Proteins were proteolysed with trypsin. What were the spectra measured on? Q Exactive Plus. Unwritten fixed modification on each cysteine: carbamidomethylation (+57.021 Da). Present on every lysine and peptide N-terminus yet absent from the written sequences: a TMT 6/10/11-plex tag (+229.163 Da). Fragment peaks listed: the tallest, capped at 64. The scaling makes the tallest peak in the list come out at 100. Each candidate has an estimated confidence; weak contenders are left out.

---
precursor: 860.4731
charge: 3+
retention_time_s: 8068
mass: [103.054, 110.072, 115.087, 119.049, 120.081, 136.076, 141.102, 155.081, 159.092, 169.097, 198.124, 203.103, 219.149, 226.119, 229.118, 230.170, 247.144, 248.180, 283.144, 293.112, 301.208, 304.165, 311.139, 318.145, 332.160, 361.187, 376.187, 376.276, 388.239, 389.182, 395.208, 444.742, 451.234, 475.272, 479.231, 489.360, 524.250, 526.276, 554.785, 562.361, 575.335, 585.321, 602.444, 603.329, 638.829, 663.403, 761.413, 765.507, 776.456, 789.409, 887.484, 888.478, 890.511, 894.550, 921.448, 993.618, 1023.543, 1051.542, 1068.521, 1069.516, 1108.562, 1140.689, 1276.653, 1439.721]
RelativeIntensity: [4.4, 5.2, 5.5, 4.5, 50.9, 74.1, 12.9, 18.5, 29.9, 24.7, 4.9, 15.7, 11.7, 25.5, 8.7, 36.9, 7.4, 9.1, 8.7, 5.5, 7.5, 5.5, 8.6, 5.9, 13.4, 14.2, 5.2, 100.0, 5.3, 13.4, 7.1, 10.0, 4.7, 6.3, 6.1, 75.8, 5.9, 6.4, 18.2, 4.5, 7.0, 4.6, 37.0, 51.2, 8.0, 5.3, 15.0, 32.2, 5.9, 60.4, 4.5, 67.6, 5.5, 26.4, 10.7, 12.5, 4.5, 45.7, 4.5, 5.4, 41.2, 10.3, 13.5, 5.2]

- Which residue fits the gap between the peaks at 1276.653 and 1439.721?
  Delta = 163.068; match: tyrosine (Y) (residue mass 163.063).

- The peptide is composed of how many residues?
  Residue count: 18.

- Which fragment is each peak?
  y1+ +K (376.276); y2+ +I (489.360); y3+ +L (602.444); y4+ +Y (765.507); y5+ +E (894.550); y6+ +V (993.618); y7+ +F (1140.689); b1+ +A (301.208); b2+ +S (388.239); b3+ +S (475.272); b4+ +Q (603.329); b5+ +W (789.409); b6+ +V (888.478); b7+ +Y (1051.542); b8+ +G (1108.562); b10+ +PA (1276.653); b11+ +Y (1439.721); y13-NH3++ (887.484); b4-H2O+ (585.321); a4+ (575.335); a5+ (761.413); a7+ (1023.543); int(PA-CO) (141.102); int(GP) (155.081); int(PA) (169.097); int(FV-CO) (219.149); int(GPA) (226.119); int(VE) (229.118); int(FV) (247.144); int(YF-CO) (283.144); int(EY) (293.112); int(YF) (311.139); int(YGP) (318.145); int(PAY) (332.160); int(FVE) (376.187); int(YGPA) (389.182); int(PAYF) (479.231); Imm-F (120.081); Imm-Y (136.076); Imm-W (159.092); tag ion (230.170)

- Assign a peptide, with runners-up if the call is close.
  * ASSQWVYGPAYFVEYLIK - 99%

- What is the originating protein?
  Histidine-rich glycoprotein (FETUB, A0A8C0NY37), residues 194 to 211.

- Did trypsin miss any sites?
  The peptide contains none.

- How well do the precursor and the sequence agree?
  The computed m/z is 860.4699; the error is therefore +3.8 ppm.

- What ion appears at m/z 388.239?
  m/z 388.239 is identified as b2+, representing the first 2 residues (AS), charge 1+.